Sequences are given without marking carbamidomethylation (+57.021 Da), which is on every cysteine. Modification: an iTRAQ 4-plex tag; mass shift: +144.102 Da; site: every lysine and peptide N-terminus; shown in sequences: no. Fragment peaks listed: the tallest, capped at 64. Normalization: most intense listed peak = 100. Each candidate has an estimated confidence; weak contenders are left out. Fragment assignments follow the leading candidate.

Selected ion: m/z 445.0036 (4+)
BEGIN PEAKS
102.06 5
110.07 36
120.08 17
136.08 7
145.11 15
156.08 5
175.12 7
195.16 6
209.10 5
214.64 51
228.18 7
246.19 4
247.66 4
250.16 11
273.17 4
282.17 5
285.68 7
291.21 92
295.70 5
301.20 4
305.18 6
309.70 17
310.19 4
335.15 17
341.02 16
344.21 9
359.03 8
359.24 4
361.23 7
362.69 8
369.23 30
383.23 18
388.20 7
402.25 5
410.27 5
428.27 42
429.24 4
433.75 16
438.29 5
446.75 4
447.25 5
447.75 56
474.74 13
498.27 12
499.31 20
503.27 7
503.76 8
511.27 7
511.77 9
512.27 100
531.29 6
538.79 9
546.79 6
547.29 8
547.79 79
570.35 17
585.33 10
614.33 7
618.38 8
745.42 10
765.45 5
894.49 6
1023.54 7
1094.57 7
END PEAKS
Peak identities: [(291.21, "y1 +K"), (428.27, "y2 +H"), (214.64, "y2++"), (499.31, "y3 +A"), (250.16, "y3++"), (570.35, "y4 +A"), (285.68, "y4++"), (618.38, "b3 +KSN"), (309.70, "b3++"), (765.45, "b4 +F"), (383.23, "b4++"), (894.49, "b5 +E"), (447.75, "b5++"), (1023.54, "b6 +E"), (512.27, "b6++"), (1094.57, "b7 +A"), (547.79, "b7++"), (410.27, "y2-H2O"), (503.27, "b6-H2O++"), (503.76, "b6-NH3++"), (538.79, "b7-H2O++"), (209.10, "AH internal"), (102.06, "imm(E)"), (110.07, "imm(H)"), (120.08, "imm(F)"), (145.11, "tag ion")]
Best match: KSNFEEALAAHK, probability 0.99
Molecular formula: C71[13C]9H129N20[15N]3O22
Error: -2.4 ppm
Matched intensity: 68%
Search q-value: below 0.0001
Order taken from the database: K1-N3

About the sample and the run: The material is from Mus musculus. Sample conditions: material: sperm; itraq mix: Cmtm4 knockout and wild type. Protease used: trypsin. The mass spectrometer was Q Exactive.